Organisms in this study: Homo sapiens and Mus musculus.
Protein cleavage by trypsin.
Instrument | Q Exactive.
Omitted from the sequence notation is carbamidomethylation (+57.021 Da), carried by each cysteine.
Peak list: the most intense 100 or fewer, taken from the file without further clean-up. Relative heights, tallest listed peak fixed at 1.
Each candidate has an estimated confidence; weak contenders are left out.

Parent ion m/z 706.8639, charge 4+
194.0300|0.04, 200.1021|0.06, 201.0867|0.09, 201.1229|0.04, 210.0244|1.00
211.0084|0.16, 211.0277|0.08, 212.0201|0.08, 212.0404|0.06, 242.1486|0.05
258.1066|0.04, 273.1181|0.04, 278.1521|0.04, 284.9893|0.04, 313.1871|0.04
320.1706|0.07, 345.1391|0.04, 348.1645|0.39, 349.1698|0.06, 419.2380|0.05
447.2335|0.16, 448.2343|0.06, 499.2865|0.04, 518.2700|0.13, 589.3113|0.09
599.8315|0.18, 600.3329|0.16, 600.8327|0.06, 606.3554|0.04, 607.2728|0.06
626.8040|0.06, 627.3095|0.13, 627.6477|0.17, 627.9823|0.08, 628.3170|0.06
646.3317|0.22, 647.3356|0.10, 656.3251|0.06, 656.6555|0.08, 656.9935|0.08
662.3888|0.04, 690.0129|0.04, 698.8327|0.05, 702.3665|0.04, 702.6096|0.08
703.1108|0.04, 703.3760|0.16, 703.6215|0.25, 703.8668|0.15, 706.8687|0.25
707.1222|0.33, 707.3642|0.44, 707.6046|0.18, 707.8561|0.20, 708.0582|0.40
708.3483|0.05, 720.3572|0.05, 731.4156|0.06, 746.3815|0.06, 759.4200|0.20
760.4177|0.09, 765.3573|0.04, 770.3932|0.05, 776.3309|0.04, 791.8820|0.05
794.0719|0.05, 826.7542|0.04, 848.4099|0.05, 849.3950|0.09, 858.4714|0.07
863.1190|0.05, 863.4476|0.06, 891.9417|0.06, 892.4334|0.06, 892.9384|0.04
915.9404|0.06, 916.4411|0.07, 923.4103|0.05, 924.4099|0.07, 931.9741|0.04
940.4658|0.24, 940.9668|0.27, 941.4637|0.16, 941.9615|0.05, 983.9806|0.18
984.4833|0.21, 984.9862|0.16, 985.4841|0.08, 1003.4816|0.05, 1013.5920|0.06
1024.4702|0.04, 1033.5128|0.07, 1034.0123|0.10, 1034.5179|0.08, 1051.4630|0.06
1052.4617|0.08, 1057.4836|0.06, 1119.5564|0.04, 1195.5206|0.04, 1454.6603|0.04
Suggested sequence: LN[-17.0265]HVAAGLVSPSLKSDTSSKEIEEAMK
P(correct): 0.70
Observed mass: 2823.426 Da
What each peak is: 348.1645 is b(3), 940.9668 is y(17) 2+ 13C, 940.4658 is y(17) 2+, 646.3317 is b(7), 984.4833 is y(18) 2+ 13C, 759.4200 is b(8), 983.9806 is y(18) 2+, 627.6477 is y(17) 3+ 13C, 447.2335 is b(4), 941.4637 is y(17) 2+ 13C2, 984.9862 is y(18) 2+ 13C2, 627.3095 is y(17) 3+, 518.2700 is b(5), 647.3356 is b(7) 13C, 1034.0123 is y(19) 2+ 13C, 849.3950 is y(7), 760.4177 is b(8) 13C, 589.3113 is b(6), 627.9823 is y(17) 3+ 13C2, 702.6096 is precursor-NH3 4+, 1034.5179 is y(19) 2+ 13C2, 656.6555 is y(18) 3+ 13C, 985.4841 is y(18) 2+ 13C3, 656.9935 is y(18) 3+ 13C2, 320.1706 is a(3), 1033.5128 is y(19) 2+, 858.4714 is b(9), 891.9417 is y(16) 2+, 656.3251 is y(18) 3+, 731.4156 is a(8), 200.1021 is internal-AAG, 448.2343 is b(4) 13C, 626.8040 is y(11) 2+, 349.1698 is b(3) 13C, 628.3170 is y(17) 3+ 13C3, 607.2728 is y(5), 720.3572 is y(6), 419.2380 is a(4), 791.8820 is y(14) 2+, 242.1486 is internal-VAA, 941.9615 is y(17) 2+ 13C3, 848.4099 is y(15) 2+, 702.3665 is b(21) 3+, 313.1871 is internal-AAGL, 1454.6603 is y(13), 278.1521 is y(2)